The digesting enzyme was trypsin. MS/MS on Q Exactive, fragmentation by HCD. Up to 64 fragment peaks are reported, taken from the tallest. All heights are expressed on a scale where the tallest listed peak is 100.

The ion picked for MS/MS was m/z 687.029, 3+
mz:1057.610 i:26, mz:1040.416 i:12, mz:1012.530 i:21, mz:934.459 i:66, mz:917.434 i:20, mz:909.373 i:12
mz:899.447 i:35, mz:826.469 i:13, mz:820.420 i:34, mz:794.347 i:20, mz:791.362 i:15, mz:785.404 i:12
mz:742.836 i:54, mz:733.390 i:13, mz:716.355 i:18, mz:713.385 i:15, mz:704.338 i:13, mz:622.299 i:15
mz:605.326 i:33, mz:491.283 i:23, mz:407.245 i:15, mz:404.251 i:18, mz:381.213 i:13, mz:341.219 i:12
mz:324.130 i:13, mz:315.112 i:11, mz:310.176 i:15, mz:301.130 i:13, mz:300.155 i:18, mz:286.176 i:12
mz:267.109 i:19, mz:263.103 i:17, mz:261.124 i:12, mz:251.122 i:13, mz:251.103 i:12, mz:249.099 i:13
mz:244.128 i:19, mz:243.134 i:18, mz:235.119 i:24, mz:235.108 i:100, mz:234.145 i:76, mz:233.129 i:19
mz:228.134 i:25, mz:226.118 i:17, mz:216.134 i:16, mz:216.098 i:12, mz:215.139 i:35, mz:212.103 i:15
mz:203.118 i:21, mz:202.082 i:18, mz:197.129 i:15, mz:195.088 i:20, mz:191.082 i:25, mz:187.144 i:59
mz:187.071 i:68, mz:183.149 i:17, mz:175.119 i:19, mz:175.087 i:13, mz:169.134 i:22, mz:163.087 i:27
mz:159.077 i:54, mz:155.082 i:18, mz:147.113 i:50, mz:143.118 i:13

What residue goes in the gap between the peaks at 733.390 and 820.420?
The interval measures 87.030 and matches serine (S), residue mass 87.032.

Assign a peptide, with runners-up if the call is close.
1. GELEDKINLLNSQNSGISK, probability 99%

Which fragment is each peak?
y2	234.15
b2	187.07
y9	934.46
a2	159.08
y1	147.11
b8	899.45
y8	820.42
y6	605.33
y5	491.28
b9	1012.53
y9-NH3	917.43
b3	300.16
y4	404.25
y7-NH3	716.36
y2-H2O	216.13
y7	733.39
internal INL	341.22
b7	785.40

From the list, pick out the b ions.
b2, b3, b7, b8 and b9.

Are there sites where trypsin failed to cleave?
The chain stayed uncut after K6, which makes 1.

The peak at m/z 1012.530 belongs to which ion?
The identity of the m/z 1012.530 peak is b9: the first 9 residues (GELEDKINL), charge 1+.

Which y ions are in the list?
y1, y2, y4, y5, y6, y7, y8 and y9.